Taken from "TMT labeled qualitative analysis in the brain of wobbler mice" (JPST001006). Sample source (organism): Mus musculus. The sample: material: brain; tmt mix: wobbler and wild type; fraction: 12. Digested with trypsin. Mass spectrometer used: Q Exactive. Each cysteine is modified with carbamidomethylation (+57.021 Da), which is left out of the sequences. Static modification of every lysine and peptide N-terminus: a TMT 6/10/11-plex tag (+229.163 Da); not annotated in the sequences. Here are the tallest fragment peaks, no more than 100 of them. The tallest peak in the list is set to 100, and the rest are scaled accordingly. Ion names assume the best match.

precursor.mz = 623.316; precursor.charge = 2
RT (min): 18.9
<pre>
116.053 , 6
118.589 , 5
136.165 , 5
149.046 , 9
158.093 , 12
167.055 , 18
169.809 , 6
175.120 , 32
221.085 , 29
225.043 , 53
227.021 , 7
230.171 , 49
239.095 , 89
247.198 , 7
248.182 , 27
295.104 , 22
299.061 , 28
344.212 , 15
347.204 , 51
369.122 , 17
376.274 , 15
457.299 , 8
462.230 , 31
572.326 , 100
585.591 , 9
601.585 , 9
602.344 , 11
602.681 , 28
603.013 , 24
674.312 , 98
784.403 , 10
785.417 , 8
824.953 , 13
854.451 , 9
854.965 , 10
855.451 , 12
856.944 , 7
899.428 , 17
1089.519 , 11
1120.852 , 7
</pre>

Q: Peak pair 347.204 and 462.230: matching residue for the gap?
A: The gap amounts to 115.026; the matching residue is aspartate (D) at residue mass 115.027.

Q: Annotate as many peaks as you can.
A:
| m/z | ion |
|---|---|
| 175.120 | y1 |
| 347.204 | y3 |
| 462.230 | y4 |
| 674.312 | y6 |
| 344.212 | b1 |
| 457.299 | b2 |
| 572.326 | b3 |
| 784.403 | b5 |
| 899.428 | b6 |
| 158.093 | y1-NH3 |
| 230.171 | whole tag |

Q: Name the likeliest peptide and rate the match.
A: NLDPDDTAR
How sure: 99%